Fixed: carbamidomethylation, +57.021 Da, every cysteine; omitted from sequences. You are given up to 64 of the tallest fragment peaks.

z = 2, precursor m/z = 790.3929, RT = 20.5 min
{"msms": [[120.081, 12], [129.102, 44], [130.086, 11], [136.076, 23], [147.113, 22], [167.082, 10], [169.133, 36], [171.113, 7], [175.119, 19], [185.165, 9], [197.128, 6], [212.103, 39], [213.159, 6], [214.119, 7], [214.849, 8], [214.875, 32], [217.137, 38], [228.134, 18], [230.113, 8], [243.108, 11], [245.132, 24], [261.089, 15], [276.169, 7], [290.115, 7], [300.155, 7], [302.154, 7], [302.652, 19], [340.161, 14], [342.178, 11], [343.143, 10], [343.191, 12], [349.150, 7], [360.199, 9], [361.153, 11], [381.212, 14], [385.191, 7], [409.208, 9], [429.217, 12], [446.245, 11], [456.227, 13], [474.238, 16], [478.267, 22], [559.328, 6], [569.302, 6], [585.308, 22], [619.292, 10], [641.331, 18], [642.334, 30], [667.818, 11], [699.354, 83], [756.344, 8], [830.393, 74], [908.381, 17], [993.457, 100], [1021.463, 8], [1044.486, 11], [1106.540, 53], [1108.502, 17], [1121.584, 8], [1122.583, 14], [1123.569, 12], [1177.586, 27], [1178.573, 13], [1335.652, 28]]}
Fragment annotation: 175.119 (y1 +R); 360.199 (y3 +GQ); 585.308 (y6 +PGA); 642.334 (y7 +G); 699.354 (y8 +G); 830.393 (y9 +M); 993.457 (y10 +Y); 1106.540 (y11 +L); 1177.586 (y12 +A); 1335.652 (y14 +GT); 245.132 (b2 +LM); 302.154 (b3 +G); 474.238 (b5 +TA); 385.191 (b4-18); 456.227 (b5-18); 217.137 (a2); 446.245 (a5); 212.103 (internal GGP); 230.113 (internal GTA); 290.115 (internal MGT); 343.143 (internal MGGP); 361.153 (internal MGTA); 136.076 (imm Y)
Potential peptides: {"LMGTALYMGGPGAGQR": "near certain, 99%"}
Modifications: none
Precursor error: +4.2 ppm
Explained intensity: 55%
Bond coverage: 11 of 15
Source protein: 6-phosphogluconate dehydrogenase NADP-binding domain-containing protein (LOC100824695, A0A0Q3IVI8)
Protein positions: 198-213
Protein's organism: Brachypodium distachyon
Stretches of unproven order: L1-M2, P11-A13, G14-Q15

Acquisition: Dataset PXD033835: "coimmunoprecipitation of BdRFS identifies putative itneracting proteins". The sample derives from Brachypodium distachyon. Digestion protease: trypsin. The instrument was Q Exactive HF, and the fragmentation method was HCD.